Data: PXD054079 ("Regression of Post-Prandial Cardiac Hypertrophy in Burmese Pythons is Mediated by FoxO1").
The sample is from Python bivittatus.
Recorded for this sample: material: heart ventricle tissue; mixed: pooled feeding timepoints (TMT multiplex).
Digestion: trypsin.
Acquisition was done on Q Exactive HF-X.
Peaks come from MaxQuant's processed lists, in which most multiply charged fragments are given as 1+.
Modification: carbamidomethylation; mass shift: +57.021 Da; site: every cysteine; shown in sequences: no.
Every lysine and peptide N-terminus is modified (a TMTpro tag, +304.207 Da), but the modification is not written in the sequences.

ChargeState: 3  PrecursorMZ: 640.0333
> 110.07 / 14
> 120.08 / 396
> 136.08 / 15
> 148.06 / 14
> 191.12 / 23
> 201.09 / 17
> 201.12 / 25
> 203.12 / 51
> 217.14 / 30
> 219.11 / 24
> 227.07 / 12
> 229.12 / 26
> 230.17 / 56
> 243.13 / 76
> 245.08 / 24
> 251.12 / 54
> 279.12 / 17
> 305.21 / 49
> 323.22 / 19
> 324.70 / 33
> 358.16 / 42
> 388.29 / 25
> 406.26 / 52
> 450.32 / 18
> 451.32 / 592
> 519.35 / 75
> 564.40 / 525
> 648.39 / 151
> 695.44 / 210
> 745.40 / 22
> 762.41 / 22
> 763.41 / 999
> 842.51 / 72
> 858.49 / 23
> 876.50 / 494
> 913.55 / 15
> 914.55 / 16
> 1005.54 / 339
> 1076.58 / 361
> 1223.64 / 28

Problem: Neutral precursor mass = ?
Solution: The calculation (m/z − 1.00728) × 3 returns 1917.078 Da.

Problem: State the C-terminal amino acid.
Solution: Lysine (K).

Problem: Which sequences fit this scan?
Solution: TLEDLEAFMLK (0.99)

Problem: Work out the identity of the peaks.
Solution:
763.41	b4
451.32	y1
564.40	y2
876.50	b5
120.08	imm F
1076.58	b7
1005.54	b6
695.44	y3
648.39	b3
243.13	int. LE
519.35	b2
842.51	y4
251.12	int. FM-CO
406.26	b1
305.21	cleaved tag
358.16	int. LED
1223.64	b8
229.12	int. DL
201.12	int. DL-CO
219.11	int. AF
245.08	int. ED
191.12	int. AF-CO
858.49	b5-H2O
745.40	b4-H2O
201.09	int. EA
279.12	int. FM
914.55	y5 13C
913.55	y5
227.07	int. ED-H2O

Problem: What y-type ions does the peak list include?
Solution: y1, y2, y3, y4 and y5.

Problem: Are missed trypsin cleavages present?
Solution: None present.

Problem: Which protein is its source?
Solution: Proton-coupled zinc antiporter SLC30A9, mitochondrial (SLC30A9, A0A9F2R0Y0), residues 491 to 501.

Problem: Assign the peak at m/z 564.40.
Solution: Assignment for m/z 564.40: y2, i.e. the last 2 residues (LK), charge 1+.